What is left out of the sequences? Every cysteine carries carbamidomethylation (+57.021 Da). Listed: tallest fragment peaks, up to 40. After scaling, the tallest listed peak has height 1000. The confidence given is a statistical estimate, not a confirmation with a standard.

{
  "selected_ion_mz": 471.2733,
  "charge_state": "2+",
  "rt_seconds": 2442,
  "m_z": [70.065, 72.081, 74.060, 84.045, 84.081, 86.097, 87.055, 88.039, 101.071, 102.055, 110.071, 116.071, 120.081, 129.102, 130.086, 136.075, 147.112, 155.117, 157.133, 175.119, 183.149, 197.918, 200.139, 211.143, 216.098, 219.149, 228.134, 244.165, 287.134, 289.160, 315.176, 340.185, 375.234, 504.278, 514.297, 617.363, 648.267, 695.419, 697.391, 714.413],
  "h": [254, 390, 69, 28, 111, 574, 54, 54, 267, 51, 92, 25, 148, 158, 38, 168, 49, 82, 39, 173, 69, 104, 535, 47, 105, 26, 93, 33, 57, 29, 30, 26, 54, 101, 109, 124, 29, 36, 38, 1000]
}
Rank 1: INIPESIR
Chance of being right: 55%
Neutral mass: 940.532 Da
Explained peaks: {"y6": 714.413, "immonium L/I": 86.097, "a2": 200.139, "immonium P": 70.065, "y1": 175.119, "y4": 504.278, "b2": 228.134, "int. IP-CO": 183.149, "y3": 375.234, "immonium N": 87.055, "immonium E": 102.055, "int. IP": 211.143, "y6-NH3": 697.391, "immonium E-H2O": 84.045, "int. IPE": 340.185}

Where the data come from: The analysed material came from Schistosoma mansoni. Conditions of this sample: material: esophageal fragment of adult worm; time: adult, 45 days after mouse infection. The enzyme used for digestion was trypsin. Data acquired on Q Exactive HF.